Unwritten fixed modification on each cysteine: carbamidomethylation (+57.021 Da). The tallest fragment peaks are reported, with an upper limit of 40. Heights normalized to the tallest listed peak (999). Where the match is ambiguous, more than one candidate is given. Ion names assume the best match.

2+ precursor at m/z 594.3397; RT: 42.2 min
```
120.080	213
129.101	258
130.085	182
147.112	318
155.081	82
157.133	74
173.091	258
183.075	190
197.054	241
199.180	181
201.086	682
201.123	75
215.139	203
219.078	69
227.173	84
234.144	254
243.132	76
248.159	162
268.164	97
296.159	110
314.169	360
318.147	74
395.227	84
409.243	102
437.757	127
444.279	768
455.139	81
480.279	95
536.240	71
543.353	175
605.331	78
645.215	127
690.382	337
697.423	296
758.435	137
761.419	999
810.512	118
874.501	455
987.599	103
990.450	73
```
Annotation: 147.11 [y1]; 234.14 [y2]; 444.28 [y4]; 543.35 [y5]; 690.38 [y6]; 761.42 [y7]; 874.50 [y8]; 437.76 [y8 2+]; 201.09 [b2]; 314.17 [b3]; 129.10 [y1-H2O]; 130.09 [y1-NH3]; 697.42 [y7-CH4SO]; 183.08 [b2-H2O]; 296.16 [b3-H2O]; 409.24 [b4-H2O]; 480.28 [b5-H2O]; 173.09 [a2]; 199.18 [int. LL-CO]; 201.12 [int. IS]; 219.08 [int. AM(ox)]; 227.17 [int. LL]; 318.15 [int. AM(ox)V]
Peptide matches:
1. EALLAM(ox)VPISK (firm, 99%)
Molecular formula: C53H94N12O16S
Monoisotopic mass: 1186.6631 Da
Error: +1.4 ppm
Explained intensity: 76%
Cleavages seen: 8 of 10
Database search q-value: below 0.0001
Protein's organism: Caenorhabditis elegans
Precursor neutral mass: 1186.665 Da

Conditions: The sample material stems from Caenorhabditis elegans. Sample conditions: material: embryos; treatment: heat stress (26 °C); extract: GFP-Trap immunoprecipitation. Proteolysis: trypsin. Mass spectrometer Orbitrap Exploris 480, fragmentation HCD.